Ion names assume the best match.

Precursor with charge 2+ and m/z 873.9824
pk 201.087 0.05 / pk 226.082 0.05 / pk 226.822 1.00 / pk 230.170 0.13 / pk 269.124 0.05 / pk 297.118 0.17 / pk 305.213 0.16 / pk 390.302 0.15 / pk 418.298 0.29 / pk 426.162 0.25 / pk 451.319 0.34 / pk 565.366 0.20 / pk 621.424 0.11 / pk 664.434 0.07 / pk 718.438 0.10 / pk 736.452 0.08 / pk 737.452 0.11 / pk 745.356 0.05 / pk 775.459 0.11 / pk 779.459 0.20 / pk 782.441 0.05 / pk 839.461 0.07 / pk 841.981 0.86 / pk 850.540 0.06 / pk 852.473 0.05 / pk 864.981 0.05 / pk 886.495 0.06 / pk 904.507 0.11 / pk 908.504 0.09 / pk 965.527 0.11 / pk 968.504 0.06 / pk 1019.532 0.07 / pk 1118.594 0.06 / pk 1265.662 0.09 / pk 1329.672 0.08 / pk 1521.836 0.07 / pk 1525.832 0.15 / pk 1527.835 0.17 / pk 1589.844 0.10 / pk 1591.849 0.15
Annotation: 305.213 [whole tag]; 390.302 [a1]; 418.298 [b1]; 451.319 [y1]; 565.366 [b2]; 664.434 [b3]; 718.438 [y4-CH4SO]; 775.459 [y5-CH4SO]; 779.459 [b4]; 782.441 [y4]; 839.461 [y5]; 841.981 [precursor-CH4SO 2+]; 864.981 [precursor-H2O 2+]; 904.507 [y6-CH4SO]; 908.504 [b5]; 965.527 [b6]; 968.504 [y6]; 1019.532 [y7-CH4SO]; 1118.594 [y8-CH4SO]; 1265.662 [y9-CH4SO]; 1329.672 [y9]
Rank 1: [TMTpro]-IFVDEGPSM[Oxidation]K[TMTpro]
Match confidence: near certain
Molecular formula: C66[13C]14H129N13[15N]4O23S
Monoisotopic mass: 1745.9519 Da
Precursor mass error: -0.9 ppm
Observed mass: 1745.950 Da
Order not shown by the fragments: P7-M9

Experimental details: Proteins were proteolysed with trypsin. The experiment used Orbitrap Fusion Lumos as its mass spectrometer.